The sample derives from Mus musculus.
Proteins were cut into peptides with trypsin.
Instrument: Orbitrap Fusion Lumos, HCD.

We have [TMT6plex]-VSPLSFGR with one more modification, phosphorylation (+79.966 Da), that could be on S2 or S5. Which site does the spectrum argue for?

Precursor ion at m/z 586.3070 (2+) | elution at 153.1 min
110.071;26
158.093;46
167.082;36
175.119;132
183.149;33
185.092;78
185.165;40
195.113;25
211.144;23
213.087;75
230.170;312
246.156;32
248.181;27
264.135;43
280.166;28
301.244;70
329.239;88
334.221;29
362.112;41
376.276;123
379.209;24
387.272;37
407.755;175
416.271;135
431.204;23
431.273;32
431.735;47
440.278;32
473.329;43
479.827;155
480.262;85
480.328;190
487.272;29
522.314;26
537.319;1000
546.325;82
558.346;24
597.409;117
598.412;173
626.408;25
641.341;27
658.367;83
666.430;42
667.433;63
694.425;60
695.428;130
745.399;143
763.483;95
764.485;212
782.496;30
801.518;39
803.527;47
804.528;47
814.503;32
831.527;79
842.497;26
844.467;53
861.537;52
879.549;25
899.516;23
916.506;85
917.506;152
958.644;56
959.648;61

The site is S5: [TMT6plex]-VSPLS[Phospho]FGR. Looking at b2 at 416.271 and b4 at 626.408, the match is with S5, not with S2.

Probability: 99%
Matched peaks: 158.093 is y1-NH3, 175.119 is y1, 230.170 is intact tag, 301.244 is a1, 329.239 is b1, 379.209 is y3, 416.271 is b2, 537.319 is p-H3PO4++, 598.412 is a4, 626.408 is b4, 658.367 is y6-H3PO4, 695.428 is b5-H3PO4, 745.399 is y7-H3PO4, 842.497 is b6-H3PO4, 899.516 is b7-H3PO4